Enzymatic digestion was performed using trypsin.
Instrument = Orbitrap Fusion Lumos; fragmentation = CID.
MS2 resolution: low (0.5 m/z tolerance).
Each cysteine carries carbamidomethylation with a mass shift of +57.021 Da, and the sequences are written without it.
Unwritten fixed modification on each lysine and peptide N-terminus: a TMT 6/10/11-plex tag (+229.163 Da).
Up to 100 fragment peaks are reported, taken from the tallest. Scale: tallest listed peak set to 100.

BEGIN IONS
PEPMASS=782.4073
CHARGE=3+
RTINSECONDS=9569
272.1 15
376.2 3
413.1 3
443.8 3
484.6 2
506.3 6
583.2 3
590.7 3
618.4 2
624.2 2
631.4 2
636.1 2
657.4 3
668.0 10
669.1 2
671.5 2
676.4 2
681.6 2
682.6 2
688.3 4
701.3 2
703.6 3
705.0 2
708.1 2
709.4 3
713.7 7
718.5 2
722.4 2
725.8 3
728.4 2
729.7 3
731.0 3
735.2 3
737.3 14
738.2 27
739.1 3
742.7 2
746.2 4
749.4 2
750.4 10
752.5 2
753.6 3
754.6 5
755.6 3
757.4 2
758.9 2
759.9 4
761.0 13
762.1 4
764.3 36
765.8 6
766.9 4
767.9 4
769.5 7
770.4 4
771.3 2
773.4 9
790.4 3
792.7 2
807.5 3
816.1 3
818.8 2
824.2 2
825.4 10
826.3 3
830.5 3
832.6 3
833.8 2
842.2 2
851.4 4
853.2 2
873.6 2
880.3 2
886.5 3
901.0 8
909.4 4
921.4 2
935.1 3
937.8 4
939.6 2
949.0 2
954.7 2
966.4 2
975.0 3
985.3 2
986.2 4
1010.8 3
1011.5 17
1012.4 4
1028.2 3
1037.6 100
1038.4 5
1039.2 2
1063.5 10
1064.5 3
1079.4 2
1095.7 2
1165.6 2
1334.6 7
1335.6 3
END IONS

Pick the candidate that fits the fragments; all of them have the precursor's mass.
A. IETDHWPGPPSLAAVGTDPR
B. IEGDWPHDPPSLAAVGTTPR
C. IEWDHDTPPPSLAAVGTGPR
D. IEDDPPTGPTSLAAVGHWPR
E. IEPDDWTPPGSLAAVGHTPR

IETDHWPGPPSLAAVGTDPR, listed as A. b and y ions that find a matching peak: 20 for A, 11 for B, 10 for C, 6 for D and 6 for E.

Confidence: 0.99
Fragment matches:
272.1: y2
668.0: y14++
688.3: b4
761.0: y15++
825.4: b5
826.3: b5 isotope
851.4: b14++
901.0: b15++
1011.5: b6
1012.4: b6 isotope
1037.6: b18++
1165.6: b8
1334.6: y14
1335.6: y14 isotope